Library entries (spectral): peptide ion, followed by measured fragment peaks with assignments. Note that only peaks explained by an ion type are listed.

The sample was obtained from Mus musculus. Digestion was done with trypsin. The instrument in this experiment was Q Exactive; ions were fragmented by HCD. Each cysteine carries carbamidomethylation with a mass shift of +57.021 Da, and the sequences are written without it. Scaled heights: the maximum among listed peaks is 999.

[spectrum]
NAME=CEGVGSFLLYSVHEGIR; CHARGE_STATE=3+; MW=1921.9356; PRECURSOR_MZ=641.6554
(133.043) 97 a1+ / (136.076) 181 immonium Y / (175.119) 76 y1+ / (262.085) 353 a2+ / (274.119) 193 GSF-H2O internal / (290.080) 406 b2+ /
(292.131) 144 GSF internal / (306.166) 68 y5++ / (345.223) 171 y3+ / (347.103) 527 b3+ / (399.222) 45 y7++ / (405.214) 70 GSFL internal /
(418.176) 99 a4+ / (446.169) 57 b4+ / (474.271) 188 y4+ / (537.291) 90 y9++ / (611.324) 414 y5+ / (710.392) 174 y6+ /
(719.286) 60 b7-H2O+ / (739.401) 73 y13++ / (797.423) 781 y7+ / (960.485) 999 y8+ / (1073.573) 614 y9+ / (1186.657) 241 y10+
Reliability: secure, 99%